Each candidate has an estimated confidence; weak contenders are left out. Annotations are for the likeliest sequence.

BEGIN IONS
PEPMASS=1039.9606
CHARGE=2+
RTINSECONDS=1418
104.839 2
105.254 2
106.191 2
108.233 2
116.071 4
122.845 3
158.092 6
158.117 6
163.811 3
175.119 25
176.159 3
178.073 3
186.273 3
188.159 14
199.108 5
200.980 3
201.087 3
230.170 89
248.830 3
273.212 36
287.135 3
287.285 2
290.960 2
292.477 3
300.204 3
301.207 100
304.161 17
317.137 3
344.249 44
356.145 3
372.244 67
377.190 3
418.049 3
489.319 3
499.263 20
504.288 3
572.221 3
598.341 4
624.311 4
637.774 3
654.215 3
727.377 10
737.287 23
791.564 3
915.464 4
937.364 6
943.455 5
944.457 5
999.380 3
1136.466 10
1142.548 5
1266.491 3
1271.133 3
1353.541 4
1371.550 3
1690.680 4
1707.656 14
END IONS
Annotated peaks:
175.119 y1 +R
304.161 y2 +E
737.287 y6
937.364 y8 +AE
1136.466 y10 +AQ
1707.656 y15
301.207 b1 +(+229.16)-A
372.244 b2 +A
598.341 b4 +PE
727.377 b5 +E
943.455 b7 +SE
1142.548 b9 +AQ
158.092 y1-NH3
287.135 y2-NH3
273.212 a1
344.249 a2
915.464 a7
201.087 int(EA)
356.145 int(PEE)
572.221 int(PEESE)
230.170 whole tag
944.457 b7+i
Suggested sequence: (+229.16)-AAPEESEAQAEGC(+57.02)SEER (prob. 0.99)
Calculated mass: 2077.9061 Da
Source protein: H/ACA ribonucleoprotein complex subunit 2 (Nhp2, Q9CRB2)
Precursor neutral mass: 2077.907 Da
Residues the ladder does not order: P3-E4, S6-E7, A8-Q9, A10-E11, G12-E15

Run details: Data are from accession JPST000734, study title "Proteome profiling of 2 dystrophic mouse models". The sample is from Mus musculus. Conditions of this sample: strain: C57BL/6 background; material: tibialis anterior muscle; health: mixed: healthy and Duchenne muscular dystrophy models; time: 16 weeks of age; multiplexed genotypes: wild type, mdx, mdx52 (3 mice each); fraction: IEF fraction 10. Cleaved with trypsin. Instrument used: Q Exactive. Fragmentation used: HCD.